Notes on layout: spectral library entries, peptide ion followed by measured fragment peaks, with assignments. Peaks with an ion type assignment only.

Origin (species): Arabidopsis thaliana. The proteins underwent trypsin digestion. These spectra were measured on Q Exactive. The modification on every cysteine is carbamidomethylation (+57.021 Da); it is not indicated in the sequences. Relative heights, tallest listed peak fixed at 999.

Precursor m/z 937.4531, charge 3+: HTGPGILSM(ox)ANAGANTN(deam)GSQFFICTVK
120.081 367 Imm-F
129.103 254 y1-H2O
130.087 185 y1-NH3
147.114 335 y1
173.130 102 internal LS-CO
186.089 175 internal AN
201.124 107 internal LS
212.104 130 internal GPG
216.099 232 internal NT
239.115 331 b2
243.110 111 internal NAG
246.182 170 y2
314.145 50 internal ANAG
347.230 215 y3
373.204 59 b8-H2O 2+
420.157 54 internal SM(ox)AN
446.725 93 b9-H2O 2+
507.262 999 y4
535.300 151 a6
545.286 201 b6-H2O
563.297 436 b6
574.785 105 b12-H2O 2+
575.278 123 b12-NH3 2+
583.789 237 b12 2+
603.785 120 b13-NH3 2+
620.349 452 y5
658.370 164 b7-H2O
676.383 526 b7
745.394 144 b8-H2O
755.361 115 b16 2+
763.409 145 b8
767.416 546 y6
910.456 188 b9
914.488 668 y7
981.485 236 b10
1025.511 132 y8-NH3
1042.549 252 y8
1095.526 257 b11
1129.582 232 y9
1166.567 279 b12
1186.598 603 y10
1223.588 175 b13
1283.599 104 y11-H2O
1284.609 108 y11-NH3
1294.625 292 b14
1301.628 446 y11
1402.671 217 y12
1403.667 280 y12 13C
1408.655 123 b15
1499.697 216 y13-NH3
1516.716 291 y13
1627.760 90 y15-NH3
How sure: very high